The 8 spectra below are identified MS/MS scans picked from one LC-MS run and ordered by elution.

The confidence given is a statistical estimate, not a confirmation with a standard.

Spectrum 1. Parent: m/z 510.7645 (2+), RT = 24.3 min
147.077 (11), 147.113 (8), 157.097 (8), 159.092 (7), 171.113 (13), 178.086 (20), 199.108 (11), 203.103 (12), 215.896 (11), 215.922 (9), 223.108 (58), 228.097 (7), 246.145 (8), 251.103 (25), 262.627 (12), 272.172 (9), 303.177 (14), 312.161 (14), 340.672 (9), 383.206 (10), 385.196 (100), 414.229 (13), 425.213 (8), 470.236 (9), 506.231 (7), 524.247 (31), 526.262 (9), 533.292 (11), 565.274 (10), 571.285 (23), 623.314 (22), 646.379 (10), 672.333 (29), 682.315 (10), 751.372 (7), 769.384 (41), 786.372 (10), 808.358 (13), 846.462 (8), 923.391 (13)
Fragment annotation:
| m/z | ion |
|---|---|
| 147.113 | y1 |
| 533.292 | y5 |
| 646.379 | y6 |
| 846.462 | y8 |
| 228.097 | b3-H2O |
| 147.077 | a2 |
Top hit: SSAEIVTEGK (prob. 90%)
Modifications: none; Share of listed intensity explained: 8%; Source protein: Sentrin-specific protease 7 (SENP7, A7MBJ2)

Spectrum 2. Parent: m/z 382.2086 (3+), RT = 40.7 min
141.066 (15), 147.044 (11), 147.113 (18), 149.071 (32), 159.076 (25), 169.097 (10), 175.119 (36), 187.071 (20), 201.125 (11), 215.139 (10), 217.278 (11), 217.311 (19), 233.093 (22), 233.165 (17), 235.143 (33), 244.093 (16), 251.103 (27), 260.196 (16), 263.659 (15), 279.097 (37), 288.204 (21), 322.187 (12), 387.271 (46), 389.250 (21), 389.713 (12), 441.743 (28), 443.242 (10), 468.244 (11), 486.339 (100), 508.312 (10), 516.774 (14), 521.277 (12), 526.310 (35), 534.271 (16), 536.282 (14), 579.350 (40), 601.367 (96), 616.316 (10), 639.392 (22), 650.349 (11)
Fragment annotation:
| m/z | ion |
|---|---|
| 175.119 | y1 |
| 389.250 | y3 |
| 526.310 | y4 |
| 263.659 | y4²⁺ |
| 639.392 | y5 |
| 441.743 | y7²⁺ |
| 235.143 | a2 |
Top hit: YVNELHLTR (prob. 99%)
Modifications: none; Share of listed intensity explained: 20%

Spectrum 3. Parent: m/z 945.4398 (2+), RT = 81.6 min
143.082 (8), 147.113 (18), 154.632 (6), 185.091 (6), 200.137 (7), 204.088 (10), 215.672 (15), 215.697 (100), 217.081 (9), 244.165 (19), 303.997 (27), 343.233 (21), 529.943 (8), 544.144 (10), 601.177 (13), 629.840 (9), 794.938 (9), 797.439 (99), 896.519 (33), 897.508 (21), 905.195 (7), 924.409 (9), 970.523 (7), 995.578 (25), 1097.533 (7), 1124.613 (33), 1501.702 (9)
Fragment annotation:
| m/z | ion |
|---|---|
| 147.113 | y1 |
| 343.233 | y3 |
| 797.439 | y7 |
| 896.519 | y8 |
| 995.578 | y9 |
| 1124.613 | y10 |
| 217.081 | b2 |
| 544.144 | b5-H2O |
| 601.177 | b6-H2O |
Top hit: SEDDDGFEVVPIEDPVK (prob. 90%)
Modifications: none; Share of listed intensity explained: 48%; Source protein: pre-rRNA processing protein FTSJ3 (FTSJ3, F1MY97)

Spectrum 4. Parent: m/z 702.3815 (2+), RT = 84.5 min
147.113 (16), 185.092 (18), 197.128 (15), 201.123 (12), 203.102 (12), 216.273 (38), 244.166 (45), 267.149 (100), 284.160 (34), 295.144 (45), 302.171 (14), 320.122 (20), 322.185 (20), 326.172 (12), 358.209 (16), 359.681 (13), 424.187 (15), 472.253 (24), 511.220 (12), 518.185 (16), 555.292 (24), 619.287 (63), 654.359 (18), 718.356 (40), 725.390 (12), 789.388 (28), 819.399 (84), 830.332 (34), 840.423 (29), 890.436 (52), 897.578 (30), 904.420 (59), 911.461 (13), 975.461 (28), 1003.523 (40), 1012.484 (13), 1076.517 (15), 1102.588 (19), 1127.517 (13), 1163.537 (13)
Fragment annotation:
| m/z | ion |
|---|---|
| 322.185 | y2 |
| 819.399 | y7 |
| 890.436 | y8 |
| 1003.523 | y9 |
| 1102.588 | y10 |
| 203.102 | b2 |
| 302.171 | b3 |
| 185.092 | b2-H2O |
| 284.160 | b3-H2O |
Top hit: TTVVLAPLGDDFR (prob. 99%)
Modifications: none; Share of listed intensity explained: 26%; Source protein: Alpha-mannosidase (MAN2A1, F1N7T2)

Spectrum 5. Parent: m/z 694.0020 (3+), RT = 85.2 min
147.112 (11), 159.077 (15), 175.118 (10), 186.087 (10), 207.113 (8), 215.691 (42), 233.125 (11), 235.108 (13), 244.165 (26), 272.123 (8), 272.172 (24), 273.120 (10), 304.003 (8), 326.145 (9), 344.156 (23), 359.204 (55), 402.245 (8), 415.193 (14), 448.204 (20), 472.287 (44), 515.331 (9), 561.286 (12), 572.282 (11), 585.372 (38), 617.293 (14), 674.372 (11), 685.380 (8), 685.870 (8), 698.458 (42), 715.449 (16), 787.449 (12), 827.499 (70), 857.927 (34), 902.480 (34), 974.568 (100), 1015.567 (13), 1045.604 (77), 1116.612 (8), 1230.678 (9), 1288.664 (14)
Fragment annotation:
| m/z | ion |
|---|---|
| 147.112 | y1 |
| 244.165 | y2 |
| 685.380 | y6 |
| 857.927 | y16²⁺ |
| 572.282 | y16³⁺ |
| 235.108 | b2 |
| 207.113 | a2 |
Top hit: FSMPGFKAEGPDMDVNLPK (prob. 90%)
Modifications: none; Share of listed intensity explained: 12%; Source protein: AHNAK nucleoprotein (AHNAK, A0A3Q1NE82)
Likely interfering peptide: ASGQAFELILSPR (2+), giving b2 159.077, y1 175.118, y2 272.172, b4 344.156, y3 359.204, b5 415.193, y4 472.287, y5 585.372, y6 698.458, y7 827.499, y8 974.568, y9 1045.604, y11 1230.678

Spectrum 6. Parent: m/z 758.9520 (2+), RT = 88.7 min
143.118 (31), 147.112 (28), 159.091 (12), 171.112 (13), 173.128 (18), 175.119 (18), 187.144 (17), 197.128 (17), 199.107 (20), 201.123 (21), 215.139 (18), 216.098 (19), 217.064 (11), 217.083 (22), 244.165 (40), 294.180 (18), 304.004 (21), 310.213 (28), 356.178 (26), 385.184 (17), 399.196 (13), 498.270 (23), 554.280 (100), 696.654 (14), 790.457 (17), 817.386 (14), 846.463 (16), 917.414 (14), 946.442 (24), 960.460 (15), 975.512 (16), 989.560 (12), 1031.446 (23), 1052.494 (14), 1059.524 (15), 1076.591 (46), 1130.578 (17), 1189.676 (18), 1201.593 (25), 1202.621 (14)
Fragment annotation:
| m/z | ion |
|---|---|
| 147.112 | y1 |
| 790.457 | y8 |
| 989.560 | y10 |
| 1076.591 | y11 |
| 1189.676 | y12 |
| 215.139 | b2 |
| 197.128 | b2-H2O |
| 310.213 | b3-H2O |
| 187.144 | a2 |
Top hit: LTLLSAQSLGVSSLK (prob. 90%)
Modifications: none; Share of listed intensity explained: 23%; Source protein: Alpha-mannosidase (MAN2A1, F1N7T2)

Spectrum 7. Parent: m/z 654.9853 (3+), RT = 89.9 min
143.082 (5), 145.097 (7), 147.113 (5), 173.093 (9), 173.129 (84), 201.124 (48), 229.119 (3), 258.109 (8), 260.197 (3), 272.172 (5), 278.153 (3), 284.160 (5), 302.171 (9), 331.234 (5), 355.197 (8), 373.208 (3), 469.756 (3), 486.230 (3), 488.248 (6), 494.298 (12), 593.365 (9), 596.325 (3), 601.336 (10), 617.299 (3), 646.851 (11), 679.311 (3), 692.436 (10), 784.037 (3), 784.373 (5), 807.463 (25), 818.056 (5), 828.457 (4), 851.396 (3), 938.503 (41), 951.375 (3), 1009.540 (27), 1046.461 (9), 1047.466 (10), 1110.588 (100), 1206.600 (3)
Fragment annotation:
| m/z | ion |
|---|---|
| 272.172 | y2 |
| 488.248 | y4 |
| 601.336 | y5 |
| 828.457 | y7 |
| 258.109 | b2 |
| 951.375 | b8 |
Top hit: EQNYSDDVLANIISEPR (prob. 90%)
Modifications: none; Share of listed intensity explained: 7%; Source protein: Amyloid-beta A4 protein (APP, A0A3Q1LUG2)
Likely interfering peptide: TVTAMDVVYALK (2+), giving y1 147.113, b2 201.124, y2 260.197, b3 302.171, y3 331.234, b4 373.208, y4 494.298, y5 593.365, y6 692.436, y7 807.463, y8 938.503, y9 1009.540, y10 1110.588

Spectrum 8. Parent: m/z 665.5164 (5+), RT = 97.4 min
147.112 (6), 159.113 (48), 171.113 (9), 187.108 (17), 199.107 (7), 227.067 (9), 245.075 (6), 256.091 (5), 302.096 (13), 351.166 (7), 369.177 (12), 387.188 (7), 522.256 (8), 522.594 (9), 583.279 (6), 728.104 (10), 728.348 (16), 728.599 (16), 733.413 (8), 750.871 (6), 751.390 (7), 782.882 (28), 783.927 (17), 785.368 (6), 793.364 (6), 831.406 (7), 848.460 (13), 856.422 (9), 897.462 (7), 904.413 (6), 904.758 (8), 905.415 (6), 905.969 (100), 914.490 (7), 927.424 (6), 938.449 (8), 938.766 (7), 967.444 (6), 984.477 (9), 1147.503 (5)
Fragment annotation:
| m/z | ion |
|---|---|
| 147.112 | y1 |
| 387.188 | y6²⁺ |
| 782.882 | y13²⁺ |
| 522.256 | y13³⁺ |
| 793.364 | y19³⁺ |
| 904.413 | y22³⁺ |
| 245.075 | b2 |
| 302.096 | b3 |
| 227.067 | b2-H2O |
| 522.594 | y13³⁺ M+1 |
Top hit: EDGLPTGYLFVWHEDPPAHLFEHM(+15.99)DLNK (prob. 90%)
Modifications: oxidation on M24; Share of listed intensity explained: 20%; Source protein: Peptidyl-prolyl cis-trans isomerase FKBP10 (FKBP10, Q2HJ89)

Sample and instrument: Sample origin: Bos taurus. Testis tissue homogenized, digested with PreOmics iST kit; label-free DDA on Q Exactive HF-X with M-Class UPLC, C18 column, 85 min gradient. Sample details: material: testes parenchyma. The digesting enzyme was trypsin. Tandem mass spectra were obtained by HCD.